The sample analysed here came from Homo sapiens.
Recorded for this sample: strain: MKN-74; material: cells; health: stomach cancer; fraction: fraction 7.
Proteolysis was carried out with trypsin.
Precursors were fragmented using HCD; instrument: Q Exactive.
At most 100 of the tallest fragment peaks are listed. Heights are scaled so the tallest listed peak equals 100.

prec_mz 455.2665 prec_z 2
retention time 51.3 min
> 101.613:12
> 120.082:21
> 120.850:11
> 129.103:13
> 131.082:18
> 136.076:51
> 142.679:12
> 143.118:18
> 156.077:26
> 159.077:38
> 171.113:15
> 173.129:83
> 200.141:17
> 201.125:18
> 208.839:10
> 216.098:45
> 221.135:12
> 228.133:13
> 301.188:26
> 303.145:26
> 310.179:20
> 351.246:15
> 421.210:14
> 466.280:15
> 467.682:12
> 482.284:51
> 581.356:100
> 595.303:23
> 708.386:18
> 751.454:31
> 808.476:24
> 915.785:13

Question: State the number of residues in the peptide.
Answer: It has 9 residues.

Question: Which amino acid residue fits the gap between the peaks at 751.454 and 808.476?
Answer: The observed gap, 57.022, agrees with the residue mass of glycine (G), 57.021.

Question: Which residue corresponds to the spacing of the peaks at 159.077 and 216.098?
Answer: Observed difference: 57.021. Matching residue: glycine (G). Residue mass: 57.021.

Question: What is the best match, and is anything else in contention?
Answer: TGGIVMLGR(+6)
Confidence in the match: confident
Competing matches: none

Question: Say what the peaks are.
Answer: 351.246 = y3 +LGR(+6) | 482.284 = y4 +M | 581.356 = y5 +V | 751.454 = y7 +GI | 808.476 = y8 +G | 159.077 = b2 +TG | 216.098 = b3 +G | 221.135 = y2-NH3 | 131.082 = a2 | 143.118 = int GI-CO | 171.113 = int GI | 228.133 = int GGI